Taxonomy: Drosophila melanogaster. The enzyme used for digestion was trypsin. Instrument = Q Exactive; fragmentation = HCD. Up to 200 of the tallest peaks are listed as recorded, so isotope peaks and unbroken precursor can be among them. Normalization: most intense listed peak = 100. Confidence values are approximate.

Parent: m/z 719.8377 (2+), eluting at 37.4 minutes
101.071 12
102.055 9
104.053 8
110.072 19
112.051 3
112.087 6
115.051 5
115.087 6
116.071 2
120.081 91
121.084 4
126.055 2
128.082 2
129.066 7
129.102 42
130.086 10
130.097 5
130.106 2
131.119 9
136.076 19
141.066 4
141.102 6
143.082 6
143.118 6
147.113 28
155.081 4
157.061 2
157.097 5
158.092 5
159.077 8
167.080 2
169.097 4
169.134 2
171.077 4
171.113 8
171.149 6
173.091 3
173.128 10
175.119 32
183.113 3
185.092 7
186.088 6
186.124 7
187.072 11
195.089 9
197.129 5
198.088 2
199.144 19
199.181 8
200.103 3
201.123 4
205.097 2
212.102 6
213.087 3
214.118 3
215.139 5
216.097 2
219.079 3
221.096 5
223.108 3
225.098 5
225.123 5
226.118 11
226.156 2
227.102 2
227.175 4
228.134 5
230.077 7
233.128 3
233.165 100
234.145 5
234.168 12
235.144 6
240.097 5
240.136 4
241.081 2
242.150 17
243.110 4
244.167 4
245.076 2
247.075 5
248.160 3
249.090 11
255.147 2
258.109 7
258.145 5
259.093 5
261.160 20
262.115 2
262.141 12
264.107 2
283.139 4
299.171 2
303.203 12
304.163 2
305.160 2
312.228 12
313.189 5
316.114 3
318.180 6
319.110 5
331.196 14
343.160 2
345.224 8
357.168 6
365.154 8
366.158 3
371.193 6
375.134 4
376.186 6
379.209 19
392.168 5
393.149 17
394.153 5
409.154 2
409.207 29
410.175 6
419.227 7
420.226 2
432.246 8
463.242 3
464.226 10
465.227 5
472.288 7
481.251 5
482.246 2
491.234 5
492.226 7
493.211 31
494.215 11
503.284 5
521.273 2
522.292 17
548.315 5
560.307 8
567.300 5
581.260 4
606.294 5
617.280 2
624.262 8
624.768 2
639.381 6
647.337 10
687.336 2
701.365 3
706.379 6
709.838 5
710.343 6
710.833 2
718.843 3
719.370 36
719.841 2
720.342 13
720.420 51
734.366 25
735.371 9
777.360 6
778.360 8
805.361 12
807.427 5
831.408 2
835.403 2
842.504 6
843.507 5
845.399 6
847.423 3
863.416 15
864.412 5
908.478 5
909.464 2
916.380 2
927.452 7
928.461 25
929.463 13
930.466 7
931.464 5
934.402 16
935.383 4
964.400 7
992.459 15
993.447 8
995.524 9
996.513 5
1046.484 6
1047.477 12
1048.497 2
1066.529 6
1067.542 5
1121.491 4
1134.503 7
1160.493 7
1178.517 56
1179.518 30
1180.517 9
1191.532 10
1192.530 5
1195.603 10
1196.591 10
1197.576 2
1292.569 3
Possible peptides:
1. FIGEEESSGAEGVK: 99%
Chemical formula: C61H95N15O25; Share of listed intensity explained: 33%; Neutral mass: 1437.661 Da; Order not fixed by the main ion series: F1-I2, G12-V13
Interpreted peaks: 102.055 imm. E, 120.081 imm. F, 121.084 imm. F isotope, 129.102 y1-H2O+, 130.086 y1-NH3+, 130.106 y1-H2O+ isotope, 147.113 y1+, 198.088 int(SGA-H2O), 216.097 int(SGA), 233.165 a2+, 234.168 a2+ isotope, 240.097 int(GAE-H2O), 258.109 int(GAE), 261.160 b2+, 303.203 y3+, 316.114 int(GEE), 318.180 b3+, 432.246 y4+, 503.284 y5+, 560.307 y6+, 647.337 y7+, 710.833 prec-H2O++, 719.841 prec++, 734.366 y8+, 735.371 y8+ isotope, 845.399 y9-H2O+, 863.416 y9+, 992.459 y10+, 1121.491 y11+, 1160.493 y12-H2O+, 1178.517 y12+, 1179.518 y12+ isotope, 1180.517 y12+ 2nd isotope, 1292.569 b13+